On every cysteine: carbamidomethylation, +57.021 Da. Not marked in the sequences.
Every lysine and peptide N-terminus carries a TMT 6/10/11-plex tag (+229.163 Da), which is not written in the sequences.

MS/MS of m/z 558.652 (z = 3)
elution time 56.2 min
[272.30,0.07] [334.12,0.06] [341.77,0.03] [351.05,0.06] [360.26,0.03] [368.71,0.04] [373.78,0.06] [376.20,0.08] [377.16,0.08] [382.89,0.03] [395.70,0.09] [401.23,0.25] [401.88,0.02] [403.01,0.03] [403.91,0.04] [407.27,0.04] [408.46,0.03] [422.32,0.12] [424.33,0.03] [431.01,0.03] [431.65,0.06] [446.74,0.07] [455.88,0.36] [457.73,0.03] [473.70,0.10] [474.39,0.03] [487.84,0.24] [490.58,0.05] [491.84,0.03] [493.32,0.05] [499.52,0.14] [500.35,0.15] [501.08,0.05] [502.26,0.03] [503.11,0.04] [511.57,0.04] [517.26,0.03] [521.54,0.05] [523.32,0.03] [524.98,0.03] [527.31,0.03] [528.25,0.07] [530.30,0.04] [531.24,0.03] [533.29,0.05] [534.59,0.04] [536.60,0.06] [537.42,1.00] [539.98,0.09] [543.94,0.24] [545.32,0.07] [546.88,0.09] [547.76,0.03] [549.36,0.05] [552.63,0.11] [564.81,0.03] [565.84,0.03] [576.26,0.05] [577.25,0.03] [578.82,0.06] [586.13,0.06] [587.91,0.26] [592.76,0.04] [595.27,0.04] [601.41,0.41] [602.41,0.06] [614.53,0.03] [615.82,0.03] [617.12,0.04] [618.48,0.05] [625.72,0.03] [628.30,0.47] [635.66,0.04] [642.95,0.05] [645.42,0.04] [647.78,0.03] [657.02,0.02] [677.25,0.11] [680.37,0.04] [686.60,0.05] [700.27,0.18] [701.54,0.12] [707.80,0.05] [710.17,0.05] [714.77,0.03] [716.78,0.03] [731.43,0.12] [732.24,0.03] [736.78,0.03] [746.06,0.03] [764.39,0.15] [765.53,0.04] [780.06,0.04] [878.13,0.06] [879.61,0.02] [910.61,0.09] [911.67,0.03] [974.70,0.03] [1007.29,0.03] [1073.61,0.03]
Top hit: QATFSPIVTVEPR
Posterior probability: 0.99
Modifications: only the fixed ones
Monoisotopic mass: 1672.9351 Da
Matched intensity: 53%
Bond coverage: 8 of 12
Measured neutral mass: 1672.934 Da
Termini: one end was not made by the enzyme
Labelled peaks:
b8(2+) 537.42
b10-H2O(2+) 628.30
y5 601.41
y8(2+) 455.88
b9(2+) 587.91
y3 401.23
b7(2+) 487.84
y6 700.27
b5 764.39
y4 500.35
y9(2+) 499.52
b6-H2O(2+) 422.32
b4 677.25
precursor-H2O(3+) 552.63
y8 910.61
y2 272.30
y5 13C 602.41
b3 530.30
b5 13C 765.53
b7 974.70
y8 13C 911.67
b8 1073.61

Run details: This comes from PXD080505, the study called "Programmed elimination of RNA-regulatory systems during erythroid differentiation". Species listed for the study: Homo sapiens and Mus musculus. Conditions of this sample: material: sorted blood reticulocytes; method: TMT multiplexed, SPS-MS3 with FAIMS; fraction: BPRP fraction 07. Protease for the digest: trypsin. Fragmentation method: CID. Low-resolution MS/MS; allow 0.5 m/z on fragment masses.